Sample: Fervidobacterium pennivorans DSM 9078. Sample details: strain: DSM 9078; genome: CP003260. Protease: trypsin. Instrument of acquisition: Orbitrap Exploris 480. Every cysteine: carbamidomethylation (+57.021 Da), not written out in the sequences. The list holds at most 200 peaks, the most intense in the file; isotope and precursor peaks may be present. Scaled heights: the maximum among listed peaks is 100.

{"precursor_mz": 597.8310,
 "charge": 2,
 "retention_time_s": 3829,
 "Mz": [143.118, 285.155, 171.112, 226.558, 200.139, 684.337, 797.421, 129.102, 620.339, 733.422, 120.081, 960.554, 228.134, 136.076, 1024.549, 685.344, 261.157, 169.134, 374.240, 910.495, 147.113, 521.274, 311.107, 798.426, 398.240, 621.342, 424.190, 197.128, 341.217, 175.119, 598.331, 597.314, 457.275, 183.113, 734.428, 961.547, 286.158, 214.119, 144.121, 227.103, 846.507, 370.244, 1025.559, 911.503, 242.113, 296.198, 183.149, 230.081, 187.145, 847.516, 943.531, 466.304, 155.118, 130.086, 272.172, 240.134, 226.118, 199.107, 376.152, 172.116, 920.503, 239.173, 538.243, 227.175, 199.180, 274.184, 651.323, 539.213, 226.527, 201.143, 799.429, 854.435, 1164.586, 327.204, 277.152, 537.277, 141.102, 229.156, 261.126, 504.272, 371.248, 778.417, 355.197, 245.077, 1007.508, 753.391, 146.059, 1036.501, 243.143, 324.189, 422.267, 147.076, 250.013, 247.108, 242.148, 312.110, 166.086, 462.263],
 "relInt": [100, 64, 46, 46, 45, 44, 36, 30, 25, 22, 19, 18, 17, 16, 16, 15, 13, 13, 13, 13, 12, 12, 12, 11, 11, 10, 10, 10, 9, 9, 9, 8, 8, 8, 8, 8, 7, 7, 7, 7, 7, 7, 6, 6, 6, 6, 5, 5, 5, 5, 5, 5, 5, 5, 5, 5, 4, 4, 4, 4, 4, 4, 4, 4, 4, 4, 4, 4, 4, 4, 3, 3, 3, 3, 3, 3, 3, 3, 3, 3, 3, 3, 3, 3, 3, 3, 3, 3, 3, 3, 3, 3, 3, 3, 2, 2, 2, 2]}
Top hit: AVNLIYM[Oxidation]LNK (prob. 0.99)
Calculated monoisotopic mass: 1193.6478 Da; Precursor mass error: -0.3 ppm; Intensity explained: 70%; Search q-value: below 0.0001; From protein: Serine-pyruvate aminotransferase/archaeal aspartate aminotransferase (Ferpe_0342, H9UAE0); Protein's organism: Fervidobacterium pennivorans; Cleavage: one end was not made by the enzyme; Order taken from the database: A1-V2
Ion assignments:
129.102	y1-H2O
130.086	y1-NH3
136.076	immonium Y
143.118	a2
144.121	a2 iso1
147.113	y1
171.112	b2
172.116	b2 iso1
199.180	internal-LI-CO
200.139	internal-NL-CO
201.143	internal-NL-CO iso1
214.119	internal-VN
227.175	internal-LI
228.134	internal-NL
243.143	y2-H2O
261.126	internal-M[Oxidation]L
261.157	y2
277.152	internal-IY
285.155	b3
286.158	b3 iso1
311.107	internal-YM[Oxidation]
312.110	internal-YM[Oxidation] iso1
327.204	internal-VNL
341.217	internal-NLI
370.244	a4
371.248	a4 iso1
374.240	y3
398.240	b4
424.190	internal-IYM[Oxidation]
457.275	y4-CH4SO
521.274	y4
537.277	internal-LIYM[Oxidation]
620.339	y5-CH4SO
621.342	y5-CH4SO iso1
684.337	y5
685.344	y5 iso1
733.422	y6-CH4SO
734.428	y6-CH4SO iso1
797.421	y6
798.426	y6 iso1
799.429	y6 iso2
846.507	y7-CH4SO
847.516	y7-CH4SO iso1
960.554	y8-CH4SO
1024.549	y8
1025.559	y8 iso1